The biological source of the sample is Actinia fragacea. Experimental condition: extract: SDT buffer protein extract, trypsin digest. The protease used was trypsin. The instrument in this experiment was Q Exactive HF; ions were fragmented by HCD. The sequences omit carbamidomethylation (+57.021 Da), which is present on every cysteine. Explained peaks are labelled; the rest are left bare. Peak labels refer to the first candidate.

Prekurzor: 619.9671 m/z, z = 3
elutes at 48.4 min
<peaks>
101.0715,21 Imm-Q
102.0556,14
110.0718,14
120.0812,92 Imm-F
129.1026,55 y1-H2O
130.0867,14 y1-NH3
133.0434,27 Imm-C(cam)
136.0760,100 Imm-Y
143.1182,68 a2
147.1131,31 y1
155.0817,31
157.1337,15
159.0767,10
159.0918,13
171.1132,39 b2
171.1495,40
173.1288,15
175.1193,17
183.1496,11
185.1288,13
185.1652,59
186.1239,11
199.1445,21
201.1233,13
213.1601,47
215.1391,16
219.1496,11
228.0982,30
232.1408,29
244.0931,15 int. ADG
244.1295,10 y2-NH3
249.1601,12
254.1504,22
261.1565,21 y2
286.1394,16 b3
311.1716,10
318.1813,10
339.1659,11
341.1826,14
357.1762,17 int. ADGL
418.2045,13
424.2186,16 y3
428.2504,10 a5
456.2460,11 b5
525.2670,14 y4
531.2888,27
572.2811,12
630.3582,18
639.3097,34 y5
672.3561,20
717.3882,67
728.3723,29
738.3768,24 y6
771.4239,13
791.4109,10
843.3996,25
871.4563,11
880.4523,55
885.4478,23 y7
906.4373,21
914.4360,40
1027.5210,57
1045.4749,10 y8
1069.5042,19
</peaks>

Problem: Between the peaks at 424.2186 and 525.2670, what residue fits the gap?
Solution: The gap amounts to 101.0484; the matching residue is threonine (T) at residue mass 101.0477.

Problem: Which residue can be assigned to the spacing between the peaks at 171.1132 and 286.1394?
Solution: Between the peaks lies a gap of 115.0262, matching aspartate (D), for which the residue mass is 115.0269.

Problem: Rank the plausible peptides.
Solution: VADGLQAGTCFVNTYNK (confidence 99%)

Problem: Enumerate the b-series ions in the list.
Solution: b2, b3 and b5.

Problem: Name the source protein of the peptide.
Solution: 10-formyltetrahydrofolate dehydrogenase (LOC116305890, A0A6P8IXC6, Actinia tenebrosa), residues 873 to 889.

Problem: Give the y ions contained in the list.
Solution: y1, y2, y3, y4, y5, y6, y7 and y8.

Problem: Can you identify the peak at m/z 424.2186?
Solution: Peak m/z 424.2186 -> y3: the last 3 residues (YNK), charge 1+.